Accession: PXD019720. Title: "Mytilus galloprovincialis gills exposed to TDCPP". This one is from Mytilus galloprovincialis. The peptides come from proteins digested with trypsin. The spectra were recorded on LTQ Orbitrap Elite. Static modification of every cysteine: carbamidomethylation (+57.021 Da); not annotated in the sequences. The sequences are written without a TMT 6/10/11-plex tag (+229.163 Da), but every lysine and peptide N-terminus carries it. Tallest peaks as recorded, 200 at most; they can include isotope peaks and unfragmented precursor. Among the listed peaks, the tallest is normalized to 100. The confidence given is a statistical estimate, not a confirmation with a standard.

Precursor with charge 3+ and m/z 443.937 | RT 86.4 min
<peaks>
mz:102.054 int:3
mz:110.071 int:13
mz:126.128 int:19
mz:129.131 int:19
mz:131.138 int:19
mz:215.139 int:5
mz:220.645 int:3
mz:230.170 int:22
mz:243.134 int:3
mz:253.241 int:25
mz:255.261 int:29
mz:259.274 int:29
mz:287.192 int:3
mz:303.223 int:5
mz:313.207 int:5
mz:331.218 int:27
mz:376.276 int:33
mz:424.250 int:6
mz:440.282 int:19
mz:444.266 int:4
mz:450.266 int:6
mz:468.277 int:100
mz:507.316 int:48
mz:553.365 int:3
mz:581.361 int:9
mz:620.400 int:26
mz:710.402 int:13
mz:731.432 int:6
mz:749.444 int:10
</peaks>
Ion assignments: 102.054 = E immonium; 110.071 = H immonium; 126.128 = reporter ion; 129.131 = reporter ion; 131.138 = reporter ion; 215.139 = LE-CO internal; 230.170 = intact tag; 243.134 = LE internal; 303.223 = a1; 331.218 = b1; 376.276 = y1; 440.282 = a2; 450.266 = b2-H2O; 468.277 = b2; 507.316 = y2; 553.365 = a3; 581.361 = b3; 620.400 = y3; 710.402 = b4; 731.432 = y4-H2O; 749.444 = y4
Putative peptide: THLELMK - very strong
Modifications: only the fixed ones
Chemical formula: C54[13C]8H106N12[15N]2O15S
Monoisotopic mass: 1328.7892 Da
Intensity explained: 80%
Bonds covered: 6 of 6
Protein: Allograft inflammatory factor-1 (A0A0C5PIV4)
Organism: Mytilus galloprovincialis
Precursor neutral mass: 1328.789 Da
Stretches of unproven order: none